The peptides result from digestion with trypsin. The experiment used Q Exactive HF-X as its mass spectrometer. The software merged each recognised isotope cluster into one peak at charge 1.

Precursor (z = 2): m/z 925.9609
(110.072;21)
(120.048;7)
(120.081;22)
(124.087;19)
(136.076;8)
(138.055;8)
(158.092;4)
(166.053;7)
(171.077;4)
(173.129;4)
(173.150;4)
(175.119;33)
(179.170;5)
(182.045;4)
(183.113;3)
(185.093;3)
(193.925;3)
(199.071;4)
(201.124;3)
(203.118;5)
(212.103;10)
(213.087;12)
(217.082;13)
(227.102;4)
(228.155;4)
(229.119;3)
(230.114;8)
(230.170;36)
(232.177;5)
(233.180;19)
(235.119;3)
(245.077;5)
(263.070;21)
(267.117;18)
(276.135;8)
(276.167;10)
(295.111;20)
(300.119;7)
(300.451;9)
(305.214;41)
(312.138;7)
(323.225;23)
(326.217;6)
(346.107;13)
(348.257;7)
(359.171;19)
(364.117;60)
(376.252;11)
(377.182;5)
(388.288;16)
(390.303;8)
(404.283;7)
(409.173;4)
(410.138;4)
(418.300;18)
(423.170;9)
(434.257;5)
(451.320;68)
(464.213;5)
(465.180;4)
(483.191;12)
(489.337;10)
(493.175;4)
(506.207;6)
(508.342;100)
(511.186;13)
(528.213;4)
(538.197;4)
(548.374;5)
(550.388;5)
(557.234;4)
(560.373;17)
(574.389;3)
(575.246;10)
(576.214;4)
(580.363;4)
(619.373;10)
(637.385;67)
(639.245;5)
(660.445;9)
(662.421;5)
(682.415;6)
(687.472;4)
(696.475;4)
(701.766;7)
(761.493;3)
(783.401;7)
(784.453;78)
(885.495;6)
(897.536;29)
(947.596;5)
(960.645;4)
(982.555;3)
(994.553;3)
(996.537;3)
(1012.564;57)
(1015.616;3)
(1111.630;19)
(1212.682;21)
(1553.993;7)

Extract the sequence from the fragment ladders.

Neutral mass 1849.907 Da (precursor m/z 925.9609, 2+).

y fragments, read from the C-terminus, starting with one water and one proton (19.018):
y1 451.320: +432.302 = K(+304.21)
y2 508.342: +57.022 = G
y3 637.385: +129.043 = E
y4 784.453: +147.068 = F
y5 897.536: +113.083 = L/I
y6 1012.564: +115.028 = D
y7 1111.630: +99.066 = V
y8 1212.682: +101.052 = T
From the last y ion up to MH+: 638.23 = residues not identified by this step

The b ions, taken from the N-terminus, build up from a proton (1.007):
b2 217.082: +216.075 = a gap that fits D + T, or E + S (order open)
b3 364.117: +147.035 = M(+15.99)
b4 511.186: +147.069 = F
b5 639.245: +128.059 = Q

What the steps support is [gap 216.075]M[Oxidation]FQTVDLFEGK[TMTpro]; they leave the rest open. L stands for leucine or isoleucine, which have the same mass.

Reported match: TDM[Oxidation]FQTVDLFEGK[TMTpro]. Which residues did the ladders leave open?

216.075: TD, 216.075 by calculation
Its calculated mass is 1849.909 Da, and the precursor gives 1849.907.

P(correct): 0.99
Marked peaks: 451.320 -> y1; 508.342 -> y2; 637.385 -> y3; 784.453 -> y4; 897.536 -> y5; 1012.564 -> y6; 1111.630 -> y7; 1212.682 -> y8; 217.082 -> b2; 364.117 -> b3; 511.186 -> b4; 639.245 -> b5; 619.373 -> y3-H2O; 994.553 -> y6-H2O; 199.071 -> b2-H2O; 300.119 -> b3-CH4SO; 346.107 -> b3-H2O; 493.175 -> b4-H2O; 575.246 -> b5-CH4SO; 483.191 -> a4; 173.129 -> int TV-CO; 183.113 -> int TV-H2O; 201.124 -> int TV; 212.103 -> int QT-H2O; 229.119 -> int DL; 230.114 -> int QT; 263.070 -> int DM[Oxidation]; 267.117 -> int M[Oxidation]F-CO; 276.135 -> int FQ; 295.111 -> int M[Oxidation]F; 359.171 -> int FQT-H2O; 377.182 -> int FQT; 410.138 -> int DM[Oxidation]F; 423.170 -> int M[Oxidation]FQ; 538.197 -> int DM[Oxidation]FQ; 120.081 -> immonium F; 305.214 -> tag ion